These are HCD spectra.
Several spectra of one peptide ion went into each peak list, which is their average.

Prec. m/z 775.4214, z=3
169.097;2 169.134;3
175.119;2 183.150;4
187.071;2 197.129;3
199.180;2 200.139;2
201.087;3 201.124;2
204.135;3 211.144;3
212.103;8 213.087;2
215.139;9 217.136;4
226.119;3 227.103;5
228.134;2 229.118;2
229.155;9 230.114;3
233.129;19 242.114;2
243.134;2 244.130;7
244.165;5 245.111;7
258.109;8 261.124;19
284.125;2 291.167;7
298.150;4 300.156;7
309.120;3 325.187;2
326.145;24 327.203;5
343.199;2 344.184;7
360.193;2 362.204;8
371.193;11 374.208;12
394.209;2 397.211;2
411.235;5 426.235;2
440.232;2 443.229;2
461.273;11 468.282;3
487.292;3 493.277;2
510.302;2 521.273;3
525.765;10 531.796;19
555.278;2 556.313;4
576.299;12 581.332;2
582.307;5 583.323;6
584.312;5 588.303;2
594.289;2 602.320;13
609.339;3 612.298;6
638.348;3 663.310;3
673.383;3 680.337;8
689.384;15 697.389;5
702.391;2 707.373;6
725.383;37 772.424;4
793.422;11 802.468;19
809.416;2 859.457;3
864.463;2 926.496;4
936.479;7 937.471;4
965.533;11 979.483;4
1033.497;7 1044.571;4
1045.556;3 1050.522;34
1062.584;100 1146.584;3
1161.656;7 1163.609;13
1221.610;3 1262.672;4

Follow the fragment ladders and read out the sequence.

The precursor sits at m/z 775.4214 with charge 3+, so the neutral mass is 2323.242 Da.

y ions read from the C-terminal end; the starting point is water plus a proton (19.018):
y2 204.135: +185.117 = possibly G + K (order not shown)
y3 291.167: +87.032 = S
y4 362.204: +71.037 = A
y5 461.273: +99.069 = V
y6 576.299: +115.026 = D
y7 689.384: +113.085 = L/I
y8 802.468: +113.084 = L/I
y9 965.533: +163.065 = Y
y10 1062.584: +97.051 = P
y11 1161.656: +99.072 = V
Whole peptide (MH+) minus the last y ion: 1162.59 = residues not identified by this step

b series, N-terminal residue first, counted from a proton (1.007):
b 300.156: +299.149 = possibly L/I + W (order not shown)
b 371.193: +71.037 = A
b 555.278: +184.085 = possibly P + S (order not shown)
b 612.298: +57.020 = G
b 725.383: +113.085 = L/I
b 936.479: +211.096 = possibly N + P (order not shown)
b 1050.522: +114.043 = N
b 1163.609: +113.087 = L/I
b 1262.672: +99.063 = V

That gives <gap 299.149>A<gap 184.085>GL<gap 211.096>NLVPYLLDVAS<gap 185.117>; these steps do not settle the rest. L is written for L/I.

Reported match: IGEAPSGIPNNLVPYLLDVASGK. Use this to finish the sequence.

Gap 299.149 -> IGE (299.148)
Gap 184.085 -> PS (184.085)
Gap 211.096 -> PN (211.096)
Gap 185.117 -> GK (185.116)
Total: 2323.242 Da calculated, 2323.242 Da from the precursor.

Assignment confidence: high, 99%
Fragment annotation:
1062.584 → y10
725.383 → b8
1050.522 → b11
326.145 → PNN internal
802.468 → y8
531.796 → y10++
261.124 → PY internal
233.129 → PY-CO internal
689.384 → y7
602.320 → PYLLD internal
1163.609 → b12
374.208 → PYL internal
576.299 → y6
371.193 → b4
965.533 → y9
461.273 → y5
258.109 → GEA internal
212.103 → PN internal
362.204 → y4
300.156 → b3
936.479 → b10
1033.497 → b11-NH3
291.167 → y3
1161.656 → y11
612.298 → b7
707.373 → b8-H2O
584.312 → a7
697.389 → a8
327.203 → NLV internal
1262.672 → b13
183.150 → IP-CO internal
1044.571 → y10-H2O
937.471 → b10 iso1
1045.556 → y10-NH3
201.087 → EA internal
487.292 → PYLL internal
197.129 → VP internal
211.144 → IP internal
1146.584 → b12-NH3
204.135 → y2
169.134 → VP-CO internal
200.139 → NL-CO internal
201.124 → LD-CO internal
229.118 → LD internal
360.193 → VPY internal
169.097 → AP internal
343.199 → a4
242.114 → PSG internal
594.289 → b7-H2O
228.134 → NL internal
325.187 → IPN internal
581.332 → y11++
555.278 → b6
187.071 → GE internal